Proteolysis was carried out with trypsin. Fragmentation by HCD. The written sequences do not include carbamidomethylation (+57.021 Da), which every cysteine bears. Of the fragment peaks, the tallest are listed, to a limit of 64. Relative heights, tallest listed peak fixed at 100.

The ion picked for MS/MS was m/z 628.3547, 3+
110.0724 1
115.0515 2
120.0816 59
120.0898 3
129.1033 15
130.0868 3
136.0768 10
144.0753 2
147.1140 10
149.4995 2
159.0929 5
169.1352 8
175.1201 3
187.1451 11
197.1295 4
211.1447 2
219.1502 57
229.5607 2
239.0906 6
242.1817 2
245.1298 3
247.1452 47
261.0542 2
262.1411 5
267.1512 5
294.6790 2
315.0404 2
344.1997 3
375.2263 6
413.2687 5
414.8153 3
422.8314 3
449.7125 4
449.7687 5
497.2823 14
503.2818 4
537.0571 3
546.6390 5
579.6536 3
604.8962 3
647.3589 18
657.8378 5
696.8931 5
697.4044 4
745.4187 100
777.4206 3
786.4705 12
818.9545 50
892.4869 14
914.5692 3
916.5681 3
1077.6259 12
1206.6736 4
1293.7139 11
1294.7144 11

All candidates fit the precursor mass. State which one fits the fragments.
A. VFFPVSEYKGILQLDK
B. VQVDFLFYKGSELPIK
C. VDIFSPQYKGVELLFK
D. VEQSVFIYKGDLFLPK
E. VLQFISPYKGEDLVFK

A, that is, VFFPVSEYKGILQLDK.

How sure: 90%
Peak identities: F immonium at 120.0816, y1-H2O at 129.1033, y1-NH3 at 130.0868, Y immonium at 136.0768, y1 at 147.1140, int. PV-CO at 169.1352, int. PV at 197.1295, a2 at 219.1502, int. FP at 245.1298, b2 at 247.1452, y2 at 262.1411, int. FPV at 344.1997, y3 at 375.2263, y13^3 at 497.2823, y4 at 503.2818, y11^2 at 647.3589, y12^2 at 696.8931, y13^2 at 745.4187, y7 at 786.4705, y14^2 at 818.9545, y15^2 at 892.4869, y8 at 914.5692, y9 at 1077.6259, y10 at 1206.6736, y11 at 1293.7139, y11+i at 1294.7144